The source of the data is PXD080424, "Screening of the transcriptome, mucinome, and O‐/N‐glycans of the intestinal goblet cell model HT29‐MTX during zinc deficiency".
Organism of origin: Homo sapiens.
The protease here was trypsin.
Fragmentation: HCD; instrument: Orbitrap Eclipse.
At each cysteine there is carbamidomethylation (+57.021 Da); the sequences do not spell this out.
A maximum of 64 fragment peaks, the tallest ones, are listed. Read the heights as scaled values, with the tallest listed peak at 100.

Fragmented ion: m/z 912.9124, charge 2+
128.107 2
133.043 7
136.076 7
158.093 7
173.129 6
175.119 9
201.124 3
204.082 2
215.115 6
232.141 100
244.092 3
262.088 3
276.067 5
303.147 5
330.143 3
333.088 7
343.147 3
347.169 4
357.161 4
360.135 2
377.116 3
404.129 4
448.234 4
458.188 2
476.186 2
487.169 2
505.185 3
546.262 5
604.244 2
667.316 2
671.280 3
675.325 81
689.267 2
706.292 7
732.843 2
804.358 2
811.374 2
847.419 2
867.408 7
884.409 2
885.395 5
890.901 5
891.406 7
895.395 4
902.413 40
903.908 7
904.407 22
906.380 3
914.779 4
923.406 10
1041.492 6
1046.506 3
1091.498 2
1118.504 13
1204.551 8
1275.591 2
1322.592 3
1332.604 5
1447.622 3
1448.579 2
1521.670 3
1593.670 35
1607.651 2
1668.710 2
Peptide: VTCDGAYRPVCAQDGR
Reliability: firm, 99%
Molecular formula: C73H117N25O26S2
Intensity explained: 84%
Backbone bonds with an ion: 10 of 15
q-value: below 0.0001
Source protein: Agrin (AGRN, O00468)
Protein's organism: Homo sapiens
Measured neutral mass: 1823.810 Da
Matched peaks:
232.141: y2
675.325: y12^2
902.413: y8
1593.670: b14
904.407: prec-17^2
923.406: b8
175.119: y1
1204.551: y10-17
158.093: y1-17
706.292: y6
133.043: Imm-C(cam)
136.076: Imm-Y
903.908: prec-18^2
333.088: internal CDG
215.115: y2-17
1041.492: y9-17
173.129: a2
546.262: y5
1332.604: b12-18
885.395: y8-17
276.067: internal CD
357.161: internal PVC
347.169: y3
448.234: internal GAYR
377.116: internal TCD
330.143: y3-17
671.280: internal PVCAQD
1447.622: y13-17
201.124: b2
343.147: b3-18
244.092: internal QD
262.088: internal TC
906.380: b8-17
1607.651: y14-17
689.267: y6-17
732.843: y13^2
604.244: b6
476.186: b4
360.135: internal CAQ
884.409: y8-18
1275.591: y11-17